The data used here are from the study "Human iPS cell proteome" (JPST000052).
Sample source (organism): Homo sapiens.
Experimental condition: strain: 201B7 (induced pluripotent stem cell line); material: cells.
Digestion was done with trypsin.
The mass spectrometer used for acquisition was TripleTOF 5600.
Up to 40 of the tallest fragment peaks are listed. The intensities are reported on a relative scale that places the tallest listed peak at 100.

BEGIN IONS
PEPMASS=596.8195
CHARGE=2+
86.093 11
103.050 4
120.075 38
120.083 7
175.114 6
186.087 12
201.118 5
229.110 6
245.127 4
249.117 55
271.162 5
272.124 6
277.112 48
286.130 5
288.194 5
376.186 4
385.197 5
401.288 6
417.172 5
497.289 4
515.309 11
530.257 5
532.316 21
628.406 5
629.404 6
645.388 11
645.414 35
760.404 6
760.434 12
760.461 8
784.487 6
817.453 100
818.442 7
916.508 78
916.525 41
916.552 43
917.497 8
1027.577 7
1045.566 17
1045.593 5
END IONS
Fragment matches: 401.288 [y3 +LIR], 645.414 [y5 +IM], 760.434 [y6 +D], 817.453 [y7 +G], 916.525 [y8 +V], 1045.566 [y9 +E], 376.186 [b3 +FEV], 515.309 [y4-NH3], 272.124 [int(VGD)], 120.083 [F immonium]
Proposed peptide: FEVGDIMLIR 0.99
Modifications: none
Elemental formula: C54H89N13O15S
Calculated monoisotopic mass: 1191.6322 Da
Mass error: -6.5 ppm
Intensity explained: 36%
Cleavages seen: 6 of 9
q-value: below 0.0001
From protein: Purine nucleoside phosphorylase (PNP, P00491)
Protein's organism: Homo sapiens